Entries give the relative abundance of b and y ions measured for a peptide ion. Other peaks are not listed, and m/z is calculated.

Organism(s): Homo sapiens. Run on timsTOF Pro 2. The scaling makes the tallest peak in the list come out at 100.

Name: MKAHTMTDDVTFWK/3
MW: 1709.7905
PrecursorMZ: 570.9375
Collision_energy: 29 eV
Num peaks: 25
285.147 100 b5++
333.192 83 y2
350.667 31 b6++
401.191 62 b7++
458.704 65 b8++
468.239 83 b4
480.261 72 y3
516.218 20 b9++
565.752 85 b10++
569.286 55 b5
581.308 72 y4
616.276 90 b11++
680.377 72 y5
700.327 86 b6
726.335 46 y12++
790.382 54 y13++
795.404 97 y6
910.430 63 y7
916.402 14 b8
1011.478 65 y8
1031.428 62 b9
1130.497 49 b10
1142.519 15 y9
1231.545 30 b11
1243.566 14 y10

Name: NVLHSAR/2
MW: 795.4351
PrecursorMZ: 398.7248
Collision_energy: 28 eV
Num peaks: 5
327.203 6 b3
333.188 51 y3
470.247 100 y4
583.331 66 y5
682.399 6 y6

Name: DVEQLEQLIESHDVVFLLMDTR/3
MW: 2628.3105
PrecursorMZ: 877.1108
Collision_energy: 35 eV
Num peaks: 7
276.167 100 y2
522.234 61 y4
585.288 20 b5
635.318 51 y5
1023.022 53 y17++
1079.564 29 y18++
1208.634 45 y10

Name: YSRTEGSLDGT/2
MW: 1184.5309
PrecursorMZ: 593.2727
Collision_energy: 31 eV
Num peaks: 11
407.204 19 b3
508.251 36 b4
549.251 24 y6
637.294 100 b5
694.315 23 b6
781.348 79 b7
894.432 46 b8
935.443 41 y9
1009.458 73 b9
1022.475 16 y10
1066.480 30 b10

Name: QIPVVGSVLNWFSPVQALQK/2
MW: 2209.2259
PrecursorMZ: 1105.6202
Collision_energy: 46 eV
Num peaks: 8
459.293 60 y4
537.340 17 b5
783.472 73 y7
870.504 90 y8
1017.573 100 y9
1193.668 17 b11
1427.768 18 b13
1616.880 17 y14

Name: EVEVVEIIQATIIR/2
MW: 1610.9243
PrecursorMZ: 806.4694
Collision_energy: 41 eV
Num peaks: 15
229.118 22 b2
358.161 21 b3
401.287 46 y3
457.229 100 b4
502.335 11 y4
556.298 35 b5
573.372 21 y5
685.340 49 b6
701.430 19 y6
798.424 23 b7
814.515 34 y7
927.599 43 y8
1056.641 41 y9
1155.710 80 y10
1254.778 70 y11